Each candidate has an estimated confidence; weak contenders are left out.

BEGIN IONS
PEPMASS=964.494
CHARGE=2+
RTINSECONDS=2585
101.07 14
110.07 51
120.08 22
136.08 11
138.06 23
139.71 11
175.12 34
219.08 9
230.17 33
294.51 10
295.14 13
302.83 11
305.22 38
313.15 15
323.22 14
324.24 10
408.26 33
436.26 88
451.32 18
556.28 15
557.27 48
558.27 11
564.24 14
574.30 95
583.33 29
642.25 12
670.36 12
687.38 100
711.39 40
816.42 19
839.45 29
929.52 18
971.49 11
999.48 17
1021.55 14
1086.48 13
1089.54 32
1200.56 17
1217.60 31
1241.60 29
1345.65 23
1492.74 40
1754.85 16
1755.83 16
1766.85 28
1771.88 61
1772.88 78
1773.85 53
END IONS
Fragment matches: 175.12 [y1 +R], 574.30 [y5], 687.38 [y6 +L], 816.42 [y7 +E], 929.52 [y8 +L], 1089.54 [y9 +C[+57.0215]], 1217.60 [y10 +Q], 1345.65 [y11 +Q], 1492.74 [y12 +F], 436.26 [b1 +[+304.2071]-M], 583.33 [b2 +F], 711.39 [b3 +Q], 839.45 [b4 +Q], 999.48 [b5 +C[+57.0215]], 1241.60 [b7 +LE], 556.28 [y5-H2O], 557.27 [y5-NH3], 670.36 [y6-NH3], 1200.56 [y10-NH3], 408.26 [a1], 295.14 [internal PSQ-H2O], 313.15 [internal PSQ], 101.07 [imm(Q)], 120.08 [imm(F)], 305.22 [tag ion]
Matches:
- [+304.2071]-MFQQC[+57.0215]LELPSQSR [near certain, 99%]
Mods: a TMTpro tag on the N-terminus and carbamidomethylation on C5; Matched intensity: 62%; From protein: Nck-associated protein 1 (Nckap1, P28660); Residues: 552-564; Species: Mus musculus; Precursor neutral mass: 1926.973 Da

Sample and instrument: organism=Mus musculus. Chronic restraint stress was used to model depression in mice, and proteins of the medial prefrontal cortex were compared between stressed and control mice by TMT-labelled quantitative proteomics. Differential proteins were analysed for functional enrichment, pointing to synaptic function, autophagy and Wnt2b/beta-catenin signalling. Sample details: material: medial prefrontal cortex. The protein sample was treated with trypsin for digestion. Analysis was carried out on Orbitrap Fusion Lumos.